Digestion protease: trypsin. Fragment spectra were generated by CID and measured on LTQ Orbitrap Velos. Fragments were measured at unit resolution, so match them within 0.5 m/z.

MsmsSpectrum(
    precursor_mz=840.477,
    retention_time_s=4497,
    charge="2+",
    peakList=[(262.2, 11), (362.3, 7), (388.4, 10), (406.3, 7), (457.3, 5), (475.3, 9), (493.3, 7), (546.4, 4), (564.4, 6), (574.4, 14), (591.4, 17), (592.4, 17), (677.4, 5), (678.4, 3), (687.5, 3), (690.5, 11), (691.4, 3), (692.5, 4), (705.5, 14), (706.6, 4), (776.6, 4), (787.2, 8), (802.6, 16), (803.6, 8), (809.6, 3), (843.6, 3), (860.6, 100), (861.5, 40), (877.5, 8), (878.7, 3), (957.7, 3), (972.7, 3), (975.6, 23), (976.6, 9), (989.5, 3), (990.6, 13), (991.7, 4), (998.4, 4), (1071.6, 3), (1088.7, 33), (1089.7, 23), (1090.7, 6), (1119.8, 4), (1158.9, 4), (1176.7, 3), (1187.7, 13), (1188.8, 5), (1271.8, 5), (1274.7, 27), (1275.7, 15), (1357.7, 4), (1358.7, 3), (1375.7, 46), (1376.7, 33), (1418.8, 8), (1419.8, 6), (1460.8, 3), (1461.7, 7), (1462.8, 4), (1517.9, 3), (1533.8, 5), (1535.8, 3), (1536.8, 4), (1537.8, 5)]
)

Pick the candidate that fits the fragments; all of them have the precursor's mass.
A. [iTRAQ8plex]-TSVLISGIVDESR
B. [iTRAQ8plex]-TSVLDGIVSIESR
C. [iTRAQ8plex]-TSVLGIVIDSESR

B
Matched b and y ions stand at 11 for A, 17 for B and 11 for C.

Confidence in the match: confident, 99%
Ion assignments:
y2 262.2
b1 406.3
b2-H2O 475.3
b2 493.3
a3 564.4
b3-H2O or y5-NH3 574.4
y5 591.4
b3 592.4
a4 677.4
b4-H2O 687.5
y6 690.5
y6 13C 691.4
b4 705.5
b4 13C 706.6
b5-H2O 802.6
y8 860.6
y8 13C 861.5
b6 877.5
y9-H2O 957.7
b7-H2O 972.7
y9 975.6
y9 13C 976.6
b7 990.6
b7 13C 991.7
y10 1088.7
b9-H2O 1158.9
b9 1176.7
y11 1187.7
y11 13C 1188.8
b10-H2O 1271.8
y12 1274.7
y12 13C 1275.7
b11 1418.8
b11 13C 1419.8